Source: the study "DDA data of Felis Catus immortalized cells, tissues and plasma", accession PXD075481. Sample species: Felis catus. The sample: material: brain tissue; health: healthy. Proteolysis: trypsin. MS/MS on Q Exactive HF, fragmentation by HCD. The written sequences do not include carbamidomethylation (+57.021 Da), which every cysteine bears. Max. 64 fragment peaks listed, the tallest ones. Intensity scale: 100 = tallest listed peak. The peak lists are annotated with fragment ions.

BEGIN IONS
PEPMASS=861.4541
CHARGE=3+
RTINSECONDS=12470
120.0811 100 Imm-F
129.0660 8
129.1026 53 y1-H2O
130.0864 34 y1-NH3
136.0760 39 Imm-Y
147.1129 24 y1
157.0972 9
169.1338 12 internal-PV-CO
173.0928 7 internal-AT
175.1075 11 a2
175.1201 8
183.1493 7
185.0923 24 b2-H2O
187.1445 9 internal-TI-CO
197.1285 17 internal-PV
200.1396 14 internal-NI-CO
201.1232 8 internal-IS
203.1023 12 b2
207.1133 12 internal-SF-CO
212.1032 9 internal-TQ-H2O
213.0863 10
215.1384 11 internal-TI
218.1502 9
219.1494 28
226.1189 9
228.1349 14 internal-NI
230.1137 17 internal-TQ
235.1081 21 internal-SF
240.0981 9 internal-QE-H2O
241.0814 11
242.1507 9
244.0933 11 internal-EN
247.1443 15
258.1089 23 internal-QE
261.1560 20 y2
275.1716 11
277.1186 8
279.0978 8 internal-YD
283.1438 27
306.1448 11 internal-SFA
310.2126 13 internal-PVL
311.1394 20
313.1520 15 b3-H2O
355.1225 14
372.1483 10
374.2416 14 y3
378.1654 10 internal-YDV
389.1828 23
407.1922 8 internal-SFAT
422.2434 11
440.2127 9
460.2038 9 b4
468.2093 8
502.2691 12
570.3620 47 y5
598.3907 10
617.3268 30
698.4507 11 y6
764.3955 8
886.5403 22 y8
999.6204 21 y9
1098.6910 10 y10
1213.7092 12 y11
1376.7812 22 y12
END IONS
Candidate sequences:
- TTQENISFATIYDVLSTKPVLNK | 0.99
Share of listed intensity explained: 70%
Cleavages seen: 12 of 22
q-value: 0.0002
Source protein: Acid ceramidase (ASAH1, A0ABI7WUS1)
Protein positions: 378-400
Species: Felis catus